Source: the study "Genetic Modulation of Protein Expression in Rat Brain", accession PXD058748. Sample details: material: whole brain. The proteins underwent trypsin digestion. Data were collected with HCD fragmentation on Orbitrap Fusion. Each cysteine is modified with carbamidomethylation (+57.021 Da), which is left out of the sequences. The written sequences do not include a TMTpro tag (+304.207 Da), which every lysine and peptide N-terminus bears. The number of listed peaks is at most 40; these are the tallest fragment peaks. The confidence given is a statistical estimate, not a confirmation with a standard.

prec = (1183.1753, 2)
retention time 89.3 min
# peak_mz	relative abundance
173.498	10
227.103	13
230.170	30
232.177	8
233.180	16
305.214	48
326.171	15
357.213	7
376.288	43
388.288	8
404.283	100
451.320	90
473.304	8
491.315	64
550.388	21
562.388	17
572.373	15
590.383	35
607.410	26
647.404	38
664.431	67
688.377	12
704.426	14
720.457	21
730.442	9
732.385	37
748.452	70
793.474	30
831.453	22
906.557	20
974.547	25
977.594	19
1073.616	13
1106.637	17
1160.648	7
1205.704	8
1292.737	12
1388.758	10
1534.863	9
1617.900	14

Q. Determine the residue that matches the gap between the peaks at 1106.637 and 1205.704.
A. The step is 99.067; valine (V) has residue mass 99.068 and matches it.

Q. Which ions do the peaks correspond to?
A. y1 451.32 | y2 550.39 | y3 607.41 | y4 664.43 | y5 793.47 | y6 906.56 | y7 977.59 | y8 1106.64 | y9 1205.70 | y10 1292.74 | y13 1617.90 | b1 404.28 | b2 491.32 | b3 590.38 | b4 647.40 | b5 748.45 | b7 974.55 | b8 1073.62 | b9 1160.65 | b11 1388.76 | b2-H2O 473.30 | b3-H2O 572.37 | b5-H2O 730.44 | a1 376.29 | a3 562.39 | a5 720.46 | PE internal 227.10 | PEV internal 326.17 | tag ion 305.21

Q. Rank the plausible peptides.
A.
#1 VSVGTPEVSVEALEGGVK (99%)

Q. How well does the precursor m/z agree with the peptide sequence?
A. The deviation from the calculated m/z of 1183.1771 is -1.6 ppm.

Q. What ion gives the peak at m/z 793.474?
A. Peak m/z 793.474 -> y5: the last 5 residues (EGGVK), charge 1+.

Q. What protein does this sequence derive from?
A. AHNAK nucleoprotein (Ahnak, A0ABK0LFP9), residues 5187 to 5204.

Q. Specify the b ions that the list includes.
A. b1, b2, b3, b4, b5, b7, b8, b9 and b11.